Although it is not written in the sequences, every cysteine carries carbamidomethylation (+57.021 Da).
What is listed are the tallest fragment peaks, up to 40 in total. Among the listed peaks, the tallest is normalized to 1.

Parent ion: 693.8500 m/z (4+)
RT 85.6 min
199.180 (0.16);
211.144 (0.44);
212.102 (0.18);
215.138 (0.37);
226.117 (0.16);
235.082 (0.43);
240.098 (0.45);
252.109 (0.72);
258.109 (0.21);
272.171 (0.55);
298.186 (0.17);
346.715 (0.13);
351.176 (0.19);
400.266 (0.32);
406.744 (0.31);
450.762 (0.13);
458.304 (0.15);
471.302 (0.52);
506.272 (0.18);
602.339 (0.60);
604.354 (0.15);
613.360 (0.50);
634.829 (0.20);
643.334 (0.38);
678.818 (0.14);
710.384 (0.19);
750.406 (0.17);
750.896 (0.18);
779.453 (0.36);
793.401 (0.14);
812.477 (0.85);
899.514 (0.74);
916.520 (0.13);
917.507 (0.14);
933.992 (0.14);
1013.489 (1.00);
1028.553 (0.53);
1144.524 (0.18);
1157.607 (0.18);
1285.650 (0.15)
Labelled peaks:
y2 +PR: 272.17
y3 +K: 400.27
y4 +A: 471.30
y5 +M: 602.34
y7 +PI: 812.48
y7²⁺: 406.74
y8 +S: 899.51
y9 +E: 1028.55
y11 +EQ: 1285.65
y11²⁺: 643.33
y13²⁺ +TI: 750.41
b7: 710.38
b10 +TSD: 1013.49
b11 +M: 1144.52
y11-NH3²⁺: 634.83
b5-H2O: 506.27
b13-NH3²⁺: 678.82
int PI: 211.14
int TI: 215.14
int EQ-H2O: 240.10
int EQ: 258.11
Candidates: {"SVISHSVTSDMQTIEQESPIMAKPR at M+1": 0.90}
Mods: none
Calculated mass: 2770.3630 Da
Share of listed intensity explained: 66%
Source protein: ADP-ribosylation factor GTPase-activating protein 3 (ARFGAP3, Q9NP61)
Neutral mass: 2771.371 Da (M+1 peak)
Residues the ladder does not order: S1-V7, T8-D10, T13-I14, E15-Q16, P19-I20, P24-R25

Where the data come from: Taxonomy: Homo sapiens. Sample details: material: cultured cells; fraction: HILIC fraction 13. Proteins were digested with trypsin. Tandem mass spectra were obtained by HCD.